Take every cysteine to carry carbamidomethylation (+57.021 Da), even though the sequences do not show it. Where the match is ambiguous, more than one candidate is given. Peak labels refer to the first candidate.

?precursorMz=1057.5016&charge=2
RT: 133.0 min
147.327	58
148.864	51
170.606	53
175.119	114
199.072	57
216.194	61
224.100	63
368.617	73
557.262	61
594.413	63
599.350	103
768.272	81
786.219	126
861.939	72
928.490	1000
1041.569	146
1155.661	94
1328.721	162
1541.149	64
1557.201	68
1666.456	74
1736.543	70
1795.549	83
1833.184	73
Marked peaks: [(175.119, "y(1)"), (599.350, "y(5)"), (928.490, "y(8)"), (1041.569, "y(9)"), (1328.721, "y(12)"), (768.272, "b(6)-H2O")]
Rank 1: EMYTNM[Oxidation]SSLIPMTPVIDR, 55% / EM[Oxidation]YTNMSSLIPMTPVIDR, 30%
From protein: 1,4-alpha-glucan branching enzyme (GBE1, A0A671V463) | Position in protein: 483-500 | Precursor neutral mass: 2112.989 Da

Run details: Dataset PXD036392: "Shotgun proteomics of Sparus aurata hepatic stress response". The sample was sourced from Sparus aurata. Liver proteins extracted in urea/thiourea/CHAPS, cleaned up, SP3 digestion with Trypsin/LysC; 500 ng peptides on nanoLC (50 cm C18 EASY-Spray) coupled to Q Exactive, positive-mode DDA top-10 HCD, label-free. Sample details: material: liver; trial: hypoxia; time: 48 h. The enzyme used for digestion was trypsin. MS instrument: Q Exactive.